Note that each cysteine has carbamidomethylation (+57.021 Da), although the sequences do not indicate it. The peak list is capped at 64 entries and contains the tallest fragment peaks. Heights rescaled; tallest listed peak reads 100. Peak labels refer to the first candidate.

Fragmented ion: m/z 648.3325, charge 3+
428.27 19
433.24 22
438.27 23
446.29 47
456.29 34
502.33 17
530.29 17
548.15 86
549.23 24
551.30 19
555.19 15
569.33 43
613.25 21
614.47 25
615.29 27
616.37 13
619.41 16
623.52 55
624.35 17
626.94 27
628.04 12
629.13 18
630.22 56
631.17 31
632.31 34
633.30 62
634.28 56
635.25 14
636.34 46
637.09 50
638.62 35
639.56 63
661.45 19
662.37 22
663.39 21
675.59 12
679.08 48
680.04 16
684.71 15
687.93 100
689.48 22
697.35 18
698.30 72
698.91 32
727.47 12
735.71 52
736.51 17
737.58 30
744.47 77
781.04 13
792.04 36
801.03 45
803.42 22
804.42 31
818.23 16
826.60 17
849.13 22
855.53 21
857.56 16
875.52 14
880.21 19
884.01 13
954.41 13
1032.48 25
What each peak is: y4 433.24 | b5-H2O or y8²⁺ 438.27 | b5 456.29 | y9²⁺ 502.33 | y5 548.15 | y5 iso1 549.23 | b6-H2O 551.30 | b6 569.33 | y12²⁺ 687.93 | b7 697.35 | b13²⁺ 698.30 | y13²⁺ 744.47 | y14²⁺ 801.03 | y15²⁺ 857.56 | y8 875.52
Best match: SAALLLQNEQNNVDGQTK
Match probability: 0.99
Next best: -
Formula: C80H135N25O31
Monoisotopic mass: 1941.9756 Da
Precursor error: +0.0 ppm
Intensity explained: 31%
Order taken from the database: S1-A3, N8-E9, N11-V13, G15-K18

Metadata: This one is from Magallana gigas. Conditions of this sample: material: gill mitochondria; extract: phosphoprotein-enriched mitochondrial proteins. Digested with trypsin. Expect fragment mass errors of up to 0.5 m/z.